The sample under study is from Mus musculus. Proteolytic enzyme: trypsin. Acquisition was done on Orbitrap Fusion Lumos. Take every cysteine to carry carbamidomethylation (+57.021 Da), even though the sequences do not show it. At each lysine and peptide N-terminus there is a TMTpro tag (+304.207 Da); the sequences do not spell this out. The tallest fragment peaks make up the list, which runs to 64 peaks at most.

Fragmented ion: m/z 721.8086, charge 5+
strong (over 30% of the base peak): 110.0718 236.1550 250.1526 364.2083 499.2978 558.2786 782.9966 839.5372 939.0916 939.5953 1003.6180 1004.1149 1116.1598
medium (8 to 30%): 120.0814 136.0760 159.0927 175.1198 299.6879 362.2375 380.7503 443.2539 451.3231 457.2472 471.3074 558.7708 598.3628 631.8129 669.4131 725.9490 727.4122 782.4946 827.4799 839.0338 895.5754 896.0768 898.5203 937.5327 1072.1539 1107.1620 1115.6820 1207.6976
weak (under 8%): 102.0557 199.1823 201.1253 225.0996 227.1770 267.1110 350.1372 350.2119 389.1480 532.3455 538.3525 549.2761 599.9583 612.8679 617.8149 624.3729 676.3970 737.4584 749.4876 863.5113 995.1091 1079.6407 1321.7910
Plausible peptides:
1. GHVEWSDFLSHESLLLLLQLRPQNSLLR, almost certain, 99%
Chemical formula: C158[13C]7H263N43[15N]2O45; Theoretical neutral mass: 3603.9850 Da; Bonds covered: 18 of 27; From protein: PHD finger protein 24 (Phf24, Q80TL4); Order not fixed by the main ion series: S6-D7, L9-S10, Q19-R21, P22-L27
Fragment matches: 102.0557 imm. E, 110.0718 imm. H, 120.0814 imm. F, 159.0927 imm. W, 175.1198 y1, 199.1823 LL-CO internal, 201.1253 LS internal, 225.0996 SH internal, 227.1770 LL internal, 236.1550 y4-NH3 2+, 250.1526 b2 2+, 267.1110 HE internal, 299.6879 b3 2+, 350.1372 SDF internal, 362.2375 b1, 364.2083 b4 2+, 389.1480 WSD internal, 443.2539 ESLL internal, 457.2472 b5 2+, 471.3074 a2, 499.2978 b2, 549.2761 b7-H2O 2+, 558.2786 b7 2+, 598.3628 b3, 612.8679 y10 2+, 631.8129 b8 2+, 669.4131 y11 2+, 725.9490 y12 2+, 727.4122 b4, 782.4946 y13 2+, 782.9966 y13 2+ iso1, 827.4799 y7, 839.0338 y14 2+, 839.5372 y14 2+ iso1, 895.5754 y15 2+, 896.0768 y15 2+ iso1, 939.0916 y16 2+, 939.5953 y16 2+ iso1, 995.1091 y17-NH3 2+, 1003.6180 y17 2+, 1004.1149 y17 2+ iso1, 1072.1539 y18 2+, 1079.6407 y9-NH3, 1207.6976 y10-NH3